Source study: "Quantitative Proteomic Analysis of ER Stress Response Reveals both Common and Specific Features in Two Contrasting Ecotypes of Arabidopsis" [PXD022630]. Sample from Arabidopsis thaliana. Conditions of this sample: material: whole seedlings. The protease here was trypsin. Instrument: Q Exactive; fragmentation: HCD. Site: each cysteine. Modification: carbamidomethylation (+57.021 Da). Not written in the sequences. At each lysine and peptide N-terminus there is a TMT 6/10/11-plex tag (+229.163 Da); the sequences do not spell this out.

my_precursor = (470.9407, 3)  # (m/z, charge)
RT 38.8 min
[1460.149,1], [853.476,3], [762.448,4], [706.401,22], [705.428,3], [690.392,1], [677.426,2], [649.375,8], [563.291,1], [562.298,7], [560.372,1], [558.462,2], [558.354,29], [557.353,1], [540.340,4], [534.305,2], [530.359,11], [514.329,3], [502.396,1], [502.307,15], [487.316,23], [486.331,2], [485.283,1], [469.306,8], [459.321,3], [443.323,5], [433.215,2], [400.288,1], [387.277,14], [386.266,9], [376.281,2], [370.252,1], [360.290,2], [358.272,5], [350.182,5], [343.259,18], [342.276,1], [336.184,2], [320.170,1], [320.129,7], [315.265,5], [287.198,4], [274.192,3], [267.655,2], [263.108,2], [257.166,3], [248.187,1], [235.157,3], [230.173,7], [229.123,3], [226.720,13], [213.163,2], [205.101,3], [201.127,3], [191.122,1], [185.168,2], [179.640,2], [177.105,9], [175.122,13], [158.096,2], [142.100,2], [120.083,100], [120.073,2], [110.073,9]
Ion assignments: 175.122 [y1 +R], 274.192 [y2 +V], 387.277 [y3 +L], 502.307 [y4 +D], 649.375 [y5 +F], 706.401 [y6 +G], 853.476 [y7 +F], 287.198 [b1 +G], 386.266 [b2 +V], 487.316 [b3 +T], 558.354 [b4 +A], 705.428 [b5 +F], 762.448 [b6 +G], 158.096 [y1-NH3], 257.166 [y2-NH3], 370.252 [y3-NH3], 485.283 [y4-NH3], 469.306 [b3-H2O], 540.340 [b4-H2O], 358.272 [a2], 459.321 [a3], 530.359 [a4], 677.426 [a5], 177.105 [FG-CO internal], 185.168 [LV-CO internal], 201.127 [VT internal], 205.101 [FG internal], 213.163 [LV internal], 229.123 [DL internal], 263.108 [FD internal], 320.129 [GFD internal], 320.170 [TAF internal], 433.215 [GFDL internal], 120.083 [imm F], 230.173 [tag ion]
Candidates, best first:
1. GVTAFGFDLVR (prob. 0.99)
Mods: only the fixed ones; Molecular formula: C63[13C]4H104N15[15N]O17; Intensity explained: 78%; Bonds covered: 10 of 10; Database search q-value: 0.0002